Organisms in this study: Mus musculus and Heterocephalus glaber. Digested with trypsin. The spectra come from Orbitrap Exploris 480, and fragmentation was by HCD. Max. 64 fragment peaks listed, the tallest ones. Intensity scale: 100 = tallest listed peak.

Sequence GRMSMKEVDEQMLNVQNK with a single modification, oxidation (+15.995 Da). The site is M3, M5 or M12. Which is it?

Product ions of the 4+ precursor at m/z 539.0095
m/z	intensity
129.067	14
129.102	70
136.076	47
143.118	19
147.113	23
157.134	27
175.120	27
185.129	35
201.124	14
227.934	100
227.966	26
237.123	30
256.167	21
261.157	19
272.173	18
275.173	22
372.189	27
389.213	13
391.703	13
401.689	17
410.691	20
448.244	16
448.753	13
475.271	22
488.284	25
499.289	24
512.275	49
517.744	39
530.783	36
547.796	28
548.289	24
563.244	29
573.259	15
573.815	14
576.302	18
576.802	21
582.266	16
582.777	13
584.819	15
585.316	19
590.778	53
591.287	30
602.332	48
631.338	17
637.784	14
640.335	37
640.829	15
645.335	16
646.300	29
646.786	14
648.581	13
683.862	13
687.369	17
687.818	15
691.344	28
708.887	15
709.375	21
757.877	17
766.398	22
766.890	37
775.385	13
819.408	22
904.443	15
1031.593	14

GRMSMKEVDEQM[Oxidation]LNVQNK, modified at M12. Ion(s) b9(2+) at 517.744, b5 at 563.244 and b11(2+) at 646.300: match for M12, no match for M5. A fit to b9(2+) at 517.744, b5 at 563.244 and b11(2+) at 646.300 is obtained with M12 and not with M3.

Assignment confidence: 0.99
Interpreted peaks: y1-H2O 129.102 | y1 147.113 | y2 261.157 | y3-NH3 372.189 | y3 389.213 | b7-H2O(2+) 401.689 | b7(2+) 410.691 | y4 488.284 | b9(2+) 517.744 | b5 563.244 | b10-H2O(2+) 573.259 | b10(2+) 582.266 | y5 602.332 | b11-NH3(2+) 637.784 | b11(2+) 646.300 | b6 691.344